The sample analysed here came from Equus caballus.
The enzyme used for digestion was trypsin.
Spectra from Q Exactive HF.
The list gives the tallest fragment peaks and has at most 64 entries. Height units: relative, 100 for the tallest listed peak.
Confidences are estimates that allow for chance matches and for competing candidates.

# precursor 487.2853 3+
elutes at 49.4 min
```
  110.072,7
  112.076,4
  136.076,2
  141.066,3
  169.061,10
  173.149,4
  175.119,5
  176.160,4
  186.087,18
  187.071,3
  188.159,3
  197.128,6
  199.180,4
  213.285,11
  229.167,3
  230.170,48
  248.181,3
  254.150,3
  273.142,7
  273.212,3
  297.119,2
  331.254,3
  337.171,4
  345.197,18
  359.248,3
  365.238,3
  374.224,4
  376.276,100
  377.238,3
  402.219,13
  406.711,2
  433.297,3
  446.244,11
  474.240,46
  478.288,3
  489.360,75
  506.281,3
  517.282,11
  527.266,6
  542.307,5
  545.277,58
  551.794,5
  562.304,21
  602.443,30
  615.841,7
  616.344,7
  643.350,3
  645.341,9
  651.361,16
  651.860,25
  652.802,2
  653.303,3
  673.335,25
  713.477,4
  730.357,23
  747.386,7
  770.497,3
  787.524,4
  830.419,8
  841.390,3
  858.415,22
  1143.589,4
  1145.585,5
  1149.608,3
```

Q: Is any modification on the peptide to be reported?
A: Yes, a TMT 6/10/11-plex tag on the N-terminus and a TMT 6/10/11-plex tag on K9.

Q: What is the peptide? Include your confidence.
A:
1) (tmt)-DEAQGQLLK(tmt) 99%

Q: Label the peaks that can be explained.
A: 186.09 -> int QG | 230.17 -> intact tag | 345.20 -> b1 | 359.25 -> y1-NH3 | 376.28 -> y1 | 446.24 -> a2 | 474.24 -> b2 | 489.36 -> y2 | 517.28 -> a3 | 527.27 -> b3-H2O | 545.28 -> b3 | 602.44 -> y3 | 645.34 -> a4 | 673.34 -> b4 | 713.48 -> y4-NH3 | 730.36 -> b5 | 770.50 -> y5-NH3 | 787.52 -> y5 | 830.42 -> a6 | 841.39 -> b6-NH3 | 858.42 -> b6